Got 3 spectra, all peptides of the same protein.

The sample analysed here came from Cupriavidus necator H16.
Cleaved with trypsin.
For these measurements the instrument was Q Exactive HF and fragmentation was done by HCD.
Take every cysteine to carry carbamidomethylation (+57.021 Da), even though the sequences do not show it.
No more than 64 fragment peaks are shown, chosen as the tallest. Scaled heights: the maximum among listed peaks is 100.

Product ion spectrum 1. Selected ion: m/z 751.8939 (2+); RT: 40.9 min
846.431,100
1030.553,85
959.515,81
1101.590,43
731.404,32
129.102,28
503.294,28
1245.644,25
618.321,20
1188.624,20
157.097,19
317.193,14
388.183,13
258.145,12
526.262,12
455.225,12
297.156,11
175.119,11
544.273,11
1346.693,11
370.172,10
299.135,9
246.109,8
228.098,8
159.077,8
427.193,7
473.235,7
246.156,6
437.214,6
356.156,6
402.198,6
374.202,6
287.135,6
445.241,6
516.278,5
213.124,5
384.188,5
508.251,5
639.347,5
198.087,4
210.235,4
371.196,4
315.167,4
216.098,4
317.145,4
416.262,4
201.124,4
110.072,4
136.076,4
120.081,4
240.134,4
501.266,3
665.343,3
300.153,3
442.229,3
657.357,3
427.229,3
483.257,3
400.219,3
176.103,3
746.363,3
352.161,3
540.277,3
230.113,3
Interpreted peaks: 129.102 (a2); 157.097 (b2); 159.077 (internal TG); 175.119 (y1); 198.087 (internal GSA-H2O); 201.124 (internal VT); 216.098 (internal GSA); 228.098 (internal TGS-H2O); 230.113 (internal SAA); 240.134 (b3-H2O); 246.109 (internal TGS); 246.156 (y2); 258.145 (b3); 287.135 (internal GSAA); 297.156 (b4-H2O); 300.153 (internal AID); 315.167 (b4); 317.145 (internal TGSA); 317.193 (y3); 374.202 (a5); 384.188 (b5-H2O); 402.198 (b5); 416.262 (y4); 445.241 (a6); 455.225 (b6-H2O); 473.235 (b6); 503.294 (y5); 516.278 (a7); 526.262 (b7-H2O); 544.273 (b7); 618.321 (y6); 639.347 (b8-H2O); 657.357 (b8); 731.404 (y7); 846.431 (y8); 959.515 (y9); 1030.553 (y10); 1101.590 (y11); 1188.624 (y12); 1245.644 (y13); 1346.693 (y14)
Rank 1: GVTGSAAIDLDSVAAR (almost certain)

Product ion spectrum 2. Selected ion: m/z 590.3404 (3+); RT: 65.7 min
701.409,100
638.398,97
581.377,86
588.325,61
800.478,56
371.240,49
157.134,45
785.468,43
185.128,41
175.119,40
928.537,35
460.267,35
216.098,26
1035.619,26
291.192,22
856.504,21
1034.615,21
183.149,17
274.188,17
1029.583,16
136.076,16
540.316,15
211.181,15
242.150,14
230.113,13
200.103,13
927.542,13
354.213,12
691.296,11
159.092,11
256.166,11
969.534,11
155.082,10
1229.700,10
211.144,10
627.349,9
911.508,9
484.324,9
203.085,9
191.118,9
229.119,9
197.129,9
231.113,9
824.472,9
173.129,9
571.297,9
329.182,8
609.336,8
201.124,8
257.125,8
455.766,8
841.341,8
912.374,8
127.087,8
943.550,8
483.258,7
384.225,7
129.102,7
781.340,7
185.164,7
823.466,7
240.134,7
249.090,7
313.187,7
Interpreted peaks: 157.134 (a2); 159.092 (imm W); 173.129 (internal SL-CO); 175.119 (y1); 185.128 (b2); 200.103 (internal AQ); 201.124 (internal SL); 230.113 (internal TQ); 242.150 (internal LQ); 256.166 (b3); 257.125 (internal AQG); 274.188 (y2); 313.187 (internal LAQ); 329.182 (internal TQV); 384.225 (b4); 460.267 (y3); 540.316 (b6); 571.297 (y4-NH3); 588.325 (y4); 609.336 (b7-H2O); 627.349 (b7); 701.409 (y5); 800.478 (y6); 823.466 (b9-H2O); 911.508 (y7-NH3); 928.537 (y7); 969.534 (b10); 1029.583 (y8); 1229.700 (y10)
Rank 1: ALAQGVSLTQVLQWVR (almost certain)

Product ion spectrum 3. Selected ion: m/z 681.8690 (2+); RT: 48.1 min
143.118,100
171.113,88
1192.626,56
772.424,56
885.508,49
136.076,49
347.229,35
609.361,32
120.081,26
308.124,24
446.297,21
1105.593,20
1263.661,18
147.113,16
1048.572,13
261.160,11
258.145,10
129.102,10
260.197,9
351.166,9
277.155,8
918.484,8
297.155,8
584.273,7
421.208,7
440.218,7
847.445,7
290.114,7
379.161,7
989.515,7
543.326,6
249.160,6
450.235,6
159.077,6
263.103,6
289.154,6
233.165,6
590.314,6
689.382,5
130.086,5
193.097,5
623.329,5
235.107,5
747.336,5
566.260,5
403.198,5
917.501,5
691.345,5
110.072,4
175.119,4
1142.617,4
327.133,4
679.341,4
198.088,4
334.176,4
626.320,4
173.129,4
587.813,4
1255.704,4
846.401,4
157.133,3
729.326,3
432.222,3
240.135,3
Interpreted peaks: 129.102 (y1-H2O); 130.086 (y1-NH3); 136.076 (imm Y); 143.118 (a2); 147.113 (y1); 159.077 (internal AS); 171.113 (b2); 240.135 (b3-H2O); 249.160 (internal YL-CO); 258.145 (b3); 260.197 (y2); 277.155 (internal YL); 290.114 (internal SGY-H2O); 297.155 (b4-H2O); 308.124 (internal SGY); 327.133 (internal YY); 334.176 (internal GYL); 347.229 (y3); 379.161 (internal ASGY); 421.208 (internal SGYL); 440.218 (internal YLY); 446.297 (y4); 587.813 (y10-H2O^2); 609.361 (y5); 623.329 (y11-H2O^2); 772.424 (y6); 885.508 (y7); 1048.572 (y8); 1105.593 (y9); 1192.626 (y10); 1263.661 (y11)
Rank 1: VASGYLYYVSLK (almost certain)

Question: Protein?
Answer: Tryptophan synthase alpha chain (trpA, Q0K8H7).

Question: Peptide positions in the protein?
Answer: ALAQGVSLTQVLQWVR (71-86), VASGYLYYVSLK (169-180), GVTGSAAIDLDSVAAR (181-196).

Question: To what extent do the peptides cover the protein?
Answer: They account for 44 of the protein's 265 residues (17%).